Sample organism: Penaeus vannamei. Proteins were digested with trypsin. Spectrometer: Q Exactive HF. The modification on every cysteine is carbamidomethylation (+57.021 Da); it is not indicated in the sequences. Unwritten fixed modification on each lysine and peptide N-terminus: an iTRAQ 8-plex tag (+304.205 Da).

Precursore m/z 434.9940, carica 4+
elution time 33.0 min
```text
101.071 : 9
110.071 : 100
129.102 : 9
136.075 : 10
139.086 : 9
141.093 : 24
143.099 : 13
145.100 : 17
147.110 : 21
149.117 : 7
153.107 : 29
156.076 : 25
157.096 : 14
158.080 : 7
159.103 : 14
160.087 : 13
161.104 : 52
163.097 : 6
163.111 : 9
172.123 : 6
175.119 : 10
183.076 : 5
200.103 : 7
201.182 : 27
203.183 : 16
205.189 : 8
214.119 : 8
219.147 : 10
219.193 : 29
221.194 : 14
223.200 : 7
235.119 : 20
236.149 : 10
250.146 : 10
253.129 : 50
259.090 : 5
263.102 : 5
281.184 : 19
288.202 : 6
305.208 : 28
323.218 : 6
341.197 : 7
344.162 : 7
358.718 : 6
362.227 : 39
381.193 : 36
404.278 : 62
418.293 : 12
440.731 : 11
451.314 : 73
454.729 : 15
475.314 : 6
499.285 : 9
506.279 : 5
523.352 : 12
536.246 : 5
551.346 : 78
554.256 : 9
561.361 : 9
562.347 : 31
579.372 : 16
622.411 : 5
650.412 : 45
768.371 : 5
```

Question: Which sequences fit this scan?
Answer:
* GHFDFLHQK (prob. 99%)

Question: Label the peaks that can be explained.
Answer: 110.071 -> imm. H; 451.314 -> y1; 362.227 -> b1; 381.193 -> b4^2; 562.347 -> y2-NH3; 305.208 -> intact tag; 579.372 -> y2; 454.729 -> b5^2; 250.146 -> b2^2; 101.071 -> imm. Q; 499.285 -> b2; 561.361 -> y2-H2O; 358.718 -> y3^2

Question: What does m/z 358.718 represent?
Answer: The m/z 358.718 peak is y3^2, meaning the last 3 residues (HQK), charge 2+.

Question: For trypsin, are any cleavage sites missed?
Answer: It has none.

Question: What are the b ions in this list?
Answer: b1, b2, b4 and b5.

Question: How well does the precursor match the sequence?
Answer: With a calculated m/z of 434.9978, the error comes to -8.7 ppm.